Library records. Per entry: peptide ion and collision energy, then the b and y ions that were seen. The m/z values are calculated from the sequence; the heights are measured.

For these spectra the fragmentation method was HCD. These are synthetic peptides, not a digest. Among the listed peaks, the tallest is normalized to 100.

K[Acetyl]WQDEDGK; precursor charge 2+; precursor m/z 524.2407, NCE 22
```text
(147.113 7) <y1>
(204.134 36) <y2>
(319.161 10) <y3>
(357.192 60) <b2>
(448.204 12) <y4>
(485.251 14) <b3>
(563.231 36) <y5>
(600.278 13) <b4>
(691.289 100) <y6>
(729.320 5) <b5>
(844.347 28) <b6>
(877.369 30) <y7>
```

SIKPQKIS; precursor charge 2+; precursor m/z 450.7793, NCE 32
```text
(106.050 6) <y1>
(201.123 28) <b2>
(219.134 19) <y2>
(286.674 3) <y5(2+)>
(329.218 3) <b3>
(341.716 9) <b6(2+)>
(347.229 29) <y3>
(350.721 47) <y6(2+)>
(398.258 31) <b7(2+)>
(407.263 4) <y7(2+)>
(426.271 2) <b4>
(475.287 7) <y4>
(554.330 23) <b5>
(572.340 100) <y5>
(682.425 54) <b6>
(700.435 61) <y6>
(795.509 3) <b7>
```

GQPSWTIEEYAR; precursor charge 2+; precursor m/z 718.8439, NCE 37
```text
(175.119 32) <y1>
(186.087 49) <b2>
(246.156 8) <y2>
(409.219 26) <y3>
(538.262 32) <y4>
(626.304 2) <y10(2+)>
(667.305 47) <y5>
(780.389 55) <y6>
(881.436 100) <y7>
(1067.516 66) <y8>
(1154.548 73) <y9>
(1251.600 100) <y10>
```

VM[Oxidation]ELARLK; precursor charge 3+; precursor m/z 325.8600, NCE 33
```text
(147.113 20) <y1>
(244.171 6) <y4(2+)>
(247.111 4) <b2>
(260.197 9) <y2>
(300.713 11) <y5(2+)>
(365.235 1) <y6(2+)>
(376.154 1) <b3>
(416.298 15) <y3>
(438.752 1) <y7(2+)>
(487.335 100) <y4>
(600.419 73) <y5>
(729.462 23) <y6>
```

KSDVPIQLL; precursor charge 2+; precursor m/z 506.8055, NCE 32
```text
(132.102 41) <y1>
(216.134 2) <b2>
(245.186 45) <y2>
(264.145 16) <b5(2+)>
(320.687 5) <b6(2+)>
(331.161 6) <b3>
(373.245 6) <y3>
(384.716 7) <b7(2+)>
(430.230 67) <b4>
(527.282 47) <b5>
(583.381 9) <y5>
(640.366 90) <b6>
(768.425 100) <b7>
(881.509 19) <b8>
```

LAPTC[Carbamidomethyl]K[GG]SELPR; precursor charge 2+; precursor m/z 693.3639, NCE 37
```text
(175.119 30) <y1>
(272.172 48) <y2>
(385.256 21) <y3>
(502.253 16) <y7(2+)>
(514.298 7) <y4>
(552.777 9) <y8(2+)>
(601.330 100) <y5>
(843.468 46) <y6>
(1003.499 66) <y7>
(1104.547 76) <y8>
(1201.599 48) <y9>
```

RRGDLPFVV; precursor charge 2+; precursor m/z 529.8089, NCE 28
```text
(118.086 6) <y1>
(217.155 11) <y2>
(243.133 17) <b4(2+)>
(299.675 10) <b5(2+)>
(313.210 20) <b2>
(348.201 13) <b6(2+)>
(421.735 60) <b7(2+)>
(461.276 15) <y4>
(471.269 100) <b8(2+)>
(485.258 54) <b4>
(574.360 44) <y5>
(598.342 14) <b5>
(842.463 13) <b7>
(941.532 4) <b8>
```

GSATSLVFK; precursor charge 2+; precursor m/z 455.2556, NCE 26
```text
(145.061 30) <b2>
(147.113 13) <y1>
(216.098 3) <b3>
(294.181 34) <y2>
(317.146 6) <b4>
(347.710 4) <y6(2+)>
(383.229 6) <y7(2+)>
(393.250 14) <y3>
(426.745 2) <y8(2+)>
(506.334 11) <y4>
(593.366 59) <y5>
(694.413 100) <y6>
(765.451 82) <y7>
```

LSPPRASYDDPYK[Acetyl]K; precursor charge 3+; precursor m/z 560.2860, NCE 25
```text
(147.113 2) <y1>
(201.123 13) <b2>
(289.171 2) <y4(2+)>
(317.218 1) <y2>
(494.248 4) <b9(2+)>
(577.334 14) <y4>
(691.341 11) <y11(2+)>
(692.361 3) <y5>
(739.867 100) <y12(2+)>
(783.383 20) <y13(2+)>
(807.388 1) <y6>
```

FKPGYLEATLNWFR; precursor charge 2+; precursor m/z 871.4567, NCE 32
```text
(175.119 14) <y1>
(276.171 21) <b2>
(322.187 9) <y2>
(508.267 6) <y3>
(593.308 2) <b5>
(622.310 17) <y4>
(733.875 66) <y12(2+)>
(735.394 14) <y5>
(797.922 12) <y13(2+)>
(835.435 2) <b7>
(836.441 28) <y6>
(907.478 50) <y7>
(1036.521 65) <y8>
(1149.605 43) <y9>
(1312.668 13) <y10>
(1369.690 24) <y11>
(1466.743 100) <y12>
```

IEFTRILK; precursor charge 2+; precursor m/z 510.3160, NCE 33
```text
(147.113 20) <y1>
(243.134 33) <b2>
(260.197 6) <y2>
(324.179 3) <b5(2+)>
(373.281 2) <y3>
(380.721 2) <b6(2+)>
(389.253 11) <y6(2+)>
(453.774 14) <y7(2+)>
(529.382 3) <y4>
(630.430 20) <y5>
(647.351 13) <b5>
(760.435 18) <b6>
(777.498 100) <y6>
(873.519 13) <b7>
(906.541 65) <y7>
```

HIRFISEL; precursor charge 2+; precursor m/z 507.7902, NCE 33
```text
(132.102 100) <y1>
(251.150 37) <b2>
(277.664 34) <b4(2+)>
(334.206 37) <b5(2+)>
(377.722 64) <b6(2+)>
(442.243 75) <b7(2+)>
(554.320 27) <b4>
(667.404 35) <b5>
(754.436 36) <b6>
(764.430 98) <y6>
(877.514 87) <y7>
(883.478 62) <b7>
```